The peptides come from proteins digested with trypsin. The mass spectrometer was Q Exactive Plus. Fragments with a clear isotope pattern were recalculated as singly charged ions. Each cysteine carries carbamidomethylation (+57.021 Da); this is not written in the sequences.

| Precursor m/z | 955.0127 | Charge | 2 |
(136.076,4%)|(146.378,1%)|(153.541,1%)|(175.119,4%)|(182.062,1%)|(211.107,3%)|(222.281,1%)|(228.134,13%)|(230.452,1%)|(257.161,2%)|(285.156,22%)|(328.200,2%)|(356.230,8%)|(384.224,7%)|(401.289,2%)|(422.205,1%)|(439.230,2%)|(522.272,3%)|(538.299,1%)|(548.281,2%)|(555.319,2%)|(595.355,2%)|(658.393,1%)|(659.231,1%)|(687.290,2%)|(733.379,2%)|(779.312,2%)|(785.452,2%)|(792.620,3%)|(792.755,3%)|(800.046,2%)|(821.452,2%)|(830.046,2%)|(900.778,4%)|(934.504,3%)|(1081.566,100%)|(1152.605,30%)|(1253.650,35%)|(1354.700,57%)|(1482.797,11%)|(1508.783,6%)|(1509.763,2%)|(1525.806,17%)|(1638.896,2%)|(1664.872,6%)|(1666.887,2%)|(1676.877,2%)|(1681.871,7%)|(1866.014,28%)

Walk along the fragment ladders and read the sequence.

The 2+ precursor at m/z 955.0127 corresponds to a neutral mass of 1908.011 Da.

Starting from water plus a proton (19.018), the y series reads from the C-terminus:
y1 175.119: +156.101 = R
y3 401.289: +226.170 = tentatively L/I + L/I
y5 658.393: +257.104 = a gap that fits A + W, or E + Q (order open)
y6 821.452: +163.059 = Y
y8 1081.566: +260.114 = a gap that fits L/I + M(+15.99), or P + Y (order open)
y9 1152.605: +71.039 = A
y10 1253.650: +101.045 = T
y11 1354.700: +101.050 = T
y12 1525.806: +171.106 = K(+43.01)
Remaining mass between the last y ion and MH+: 383.21 = unidentified residues

We read the b series from the N-terminus, starting from a proton (1.007):
b2 228.134: +227.127 = a gap that fits A + R, or L/I + N, or Q + V (order open)
b3 285.156: +57.022 = G
b4 384.224: +99.068 = V
b5 555.319: +171.095 = K(+43.01)

These steps get as far as [227.127]GVK[+43.0058]TTA[260.114]Y[257.104][226.170]R, leaving the gaps open.

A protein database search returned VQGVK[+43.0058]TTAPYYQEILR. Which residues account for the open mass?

- VQ: calculated 227.127, observed 227.127
- PY: calculated 260.116, observed 260.114
- QE: calculated 257.101, observed 257.104
- IL: calculated 226.168, observed 226.170
Its calculated mass is 1908.011 Da, and the precursor gives 1908.011.

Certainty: 0.90
Labelled peaks:
m/z 136.076: Imm-Y
m/z 175.119: y1
m/z 211.107: b2-NH3
m/z 228.134: b2
m/z 257.161: a3
m/z 285.156: b3
m/z 328.200: internal GVK[+43.0058]
m/z 356.230: a4
m/z 384.224: b4
m/z 401.289: y3
m/z 538.299: b5-NH3
m/z 555.319: b5
m/z 658.393: y5
m/z 821.452: y6
m/z 1081.566: y8
m/z 1152.605: y9
m/z 1253.650: y10
m/z 1354.700: y11
m/z 1508.783: y12-NH3
m/z 1525.806: y12
m/z 1664.872: y14-NH3